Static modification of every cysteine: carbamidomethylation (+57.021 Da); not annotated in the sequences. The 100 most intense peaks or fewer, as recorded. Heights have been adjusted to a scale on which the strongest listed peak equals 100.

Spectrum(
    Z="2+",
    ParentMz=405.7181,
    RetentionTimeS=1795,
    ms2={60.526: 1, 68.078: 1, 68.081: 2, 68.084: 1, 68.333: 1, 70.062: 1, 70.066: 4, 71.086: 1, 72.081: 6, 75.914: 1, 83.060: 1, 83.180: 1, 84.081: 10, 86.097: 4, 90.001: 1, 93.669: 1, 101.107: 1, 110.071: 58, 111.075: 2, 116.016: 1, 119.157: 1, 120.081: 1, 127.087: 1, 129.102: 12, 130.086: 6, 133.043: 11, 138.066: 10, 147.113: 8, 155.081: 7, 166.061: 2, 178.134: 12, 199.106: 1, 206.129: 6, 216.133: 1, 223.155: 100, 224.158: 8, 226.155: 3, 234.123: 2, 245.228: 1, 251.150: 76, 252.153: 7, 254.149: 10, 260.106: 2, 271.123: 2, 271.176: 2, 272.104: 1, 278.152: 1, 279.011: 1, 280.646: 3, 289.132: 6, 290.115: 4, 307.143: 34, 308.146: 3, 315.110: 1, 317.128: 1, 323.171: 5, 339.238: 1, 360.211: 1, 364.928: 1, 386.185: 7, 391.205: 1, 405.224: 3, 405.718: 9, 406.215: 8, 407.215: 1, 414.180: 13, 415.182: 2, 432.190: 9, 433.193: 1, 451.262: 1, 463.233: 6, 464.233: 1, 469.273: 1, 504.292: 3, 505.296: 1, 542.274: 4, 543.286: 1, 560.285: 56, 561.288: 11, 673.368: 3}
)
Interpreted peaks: [(70.066, "P immonium"), (72.081, "V immonium"), (84.081, "K-NH3 immonium"), (86.097, "L/I immonium"), (101.107, "K immonium"), (110.071, "H immonium"), (111.075, "H immonium isotope"), (127.087, "PG-CO internal"), (129.102, "y1-H2O"), (130.086, "y1-NH3"), (133.043, "C(cam) immonium"), (147.113, "y1"), (155.081, "PG internal"), (223.155, "a2"), (224.158, "a2 isotope"), (251.150, "b2"), (252.153, "b2 isotope"), (254.149, "PGV internal"), (260.106, "VC internal"), (280.646, "y5++"), (289.132, "y2-H2O"), (290.115, "y2-NH3"), (307.143, "y2"), (308.146, "y2 isotope"), (317.128, "GVC internal"), (405.718, "precursor++"), (406.215, "precursor++ isotope"), (414.180, "PGVC internal"), (415.182, "PGVC internal isotope"), (463.233, "y4"), (464.233, "y4 isotope"), (504.292, "b5"), (505.296, "b5 isotope"), (560.285, "y5"), (561.288, "y5 isotope"), (673.368, "y6")]
Call: HLPGVCK (confidence 0.99)
PTMs: only the fixed ones
Elemental formula: C35H59N11O9S
Theoretical neutral mass: 809.4218 Da
Share of listed intensity explained: 84%
From protein: Serine/threonine-protein phosphatase PGAM5, mitochondrial (PGAM5, Q96HS1)
Position in protein: 163-169
Species: Homo sapiens
Neutral mass: 809.422 Da

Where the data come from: Species in the dataset: Homo sapiens and Mus musculus. The proteins had been digested by trypsin. Instrument used: Q Exactive.